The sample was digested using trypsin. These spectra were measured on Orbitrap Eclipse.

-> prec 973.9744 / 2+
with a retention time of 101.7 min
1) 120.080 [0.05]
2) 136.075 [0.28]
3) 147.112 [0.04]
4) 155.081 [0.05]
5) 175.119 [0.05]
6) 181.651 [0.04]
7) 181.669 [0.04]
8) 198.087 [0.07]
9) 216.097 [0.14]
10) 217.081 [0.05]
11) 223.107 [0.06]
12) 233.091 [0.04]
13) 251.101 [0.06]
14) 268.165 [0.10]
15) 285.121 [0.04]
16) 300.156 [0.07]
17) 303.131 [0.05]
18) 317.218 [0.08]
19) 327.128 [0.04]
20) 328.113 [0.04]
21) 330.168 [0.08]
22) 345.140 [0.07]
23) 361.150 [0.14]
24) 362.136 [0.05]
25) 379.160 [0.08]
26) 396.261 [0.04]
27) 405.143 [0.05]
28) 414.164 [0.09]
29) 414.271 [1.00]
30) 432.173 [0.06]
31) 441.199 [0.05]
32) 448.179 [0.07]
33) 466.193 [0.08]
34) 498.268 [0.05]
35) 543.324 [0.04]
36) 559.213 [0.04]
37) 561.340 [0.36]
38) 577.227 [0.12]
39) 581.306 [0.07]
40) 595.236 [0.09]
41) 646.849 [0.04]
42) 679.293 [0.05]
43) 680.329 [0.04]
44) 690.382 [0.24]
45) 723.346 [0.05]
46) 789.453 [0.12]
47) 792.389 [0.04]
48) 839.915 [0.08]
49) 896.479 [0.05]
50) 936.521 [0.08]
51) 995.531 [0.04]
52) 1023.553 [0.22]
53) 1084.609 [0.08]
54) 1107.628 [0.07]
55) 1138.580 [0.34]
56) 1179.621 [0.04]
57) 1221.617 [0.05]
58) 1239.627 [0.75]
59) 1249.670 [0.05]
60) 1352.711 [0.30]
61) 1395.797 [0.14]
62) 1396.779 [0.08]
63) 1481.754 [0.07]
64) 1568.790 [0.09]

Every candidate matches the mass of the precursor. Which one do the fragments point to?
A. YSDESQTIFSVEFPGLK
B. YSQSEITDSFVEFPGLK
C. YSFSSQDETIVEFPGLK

YSQSEITDSFVEFPGLK, listed as B.

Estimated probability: 99%
Identified fragments: 147.112 is y1; 317.218 is y3; 414.271 is y4; 561.340 is y5; 690.382 is y6; 789.453 is y7; 936.521 is y8; 1023.553 is y9; 1138.580 is y10; 1239.627 is y11; 1352.711 is y12; 1481.754 is y13; 1568.790 is y14; 251.101 is b2; 379.160 is b3; 466.193 is b4; 595.236 is b5; 396.261 is y4-18; 1221.617 is y11-18; 839.915 is y15-18(2+); 233.091 is b2-18; 361.150 is b3-18; 362.136 is b3-17; 448.179 is b4-18; 577.227 is b5-18; 223.107 is a2; 155.081 is internal-PG; 198.087 is internal-SQ-18; 216.097 is internal-SQ; 217.081 is internal-SE; 268.165 is internal-PGL; 285.121 is internal-SQS-18; 303.131 is internal-SQS; 327.128 is internal-QSE-18; 330.168 is internal-SEI; 345.140 is internal-QSE; 432.173 is internal-SQSE; 120.080 is imm(F); 136.075 is imm(Y)